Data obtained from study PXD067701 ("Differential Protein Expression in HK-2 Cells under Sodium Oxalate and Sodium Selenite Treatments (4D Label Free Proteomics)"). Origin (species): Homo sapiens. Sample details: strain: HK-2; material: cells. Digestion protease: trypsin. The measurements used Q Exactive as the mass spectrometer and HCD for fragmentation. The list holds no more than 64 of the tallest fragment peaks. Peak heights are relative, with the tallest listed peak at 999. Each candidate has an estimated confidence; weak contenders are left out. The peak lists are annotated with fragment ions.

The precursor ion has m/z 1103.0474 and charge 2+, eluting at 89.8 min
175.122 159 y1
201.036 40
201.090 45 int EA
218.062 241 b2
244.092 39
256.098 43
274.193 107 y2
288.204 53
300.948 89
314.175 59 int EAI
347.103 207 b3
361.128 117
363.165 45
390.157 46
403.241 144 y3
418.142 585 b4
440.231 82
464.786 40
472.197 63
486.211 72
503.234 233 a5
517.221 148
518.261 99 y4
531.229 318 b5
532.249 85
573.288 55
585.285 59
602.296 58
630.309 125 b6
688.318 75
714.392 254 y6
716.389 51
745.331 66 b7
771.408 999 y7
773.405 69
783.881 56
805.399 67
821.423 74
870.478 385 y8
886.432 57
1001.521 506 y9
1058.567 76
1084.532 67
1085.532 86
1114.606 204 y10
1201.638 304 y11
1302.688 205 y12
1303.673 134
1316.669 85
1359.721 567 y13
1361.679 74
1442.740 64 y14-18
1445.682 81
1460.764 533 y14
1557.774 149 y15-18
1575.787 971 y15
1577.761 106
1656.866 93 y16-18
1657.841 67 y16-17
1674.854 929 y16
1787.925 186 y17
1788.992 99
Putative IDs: {"GC[Carbamidomethyl]EAIVDTGTSLMVGPVDEVR": 0.99}
Modified residues: carbamidomethylation on C2
Molecular formula: C91H153N25O34S2
Calculated mass: 2204.0453 Da
Mass error: +15.8 ppm
Explained intensity: 79%
Cleavages seen: 18 of 20
Organism: Homo sapiens
Neutral mass: 2204.080 Da
Specificity: one end was not made by the enzyme
Residues the ladder does not order: G1-C2, P16-V17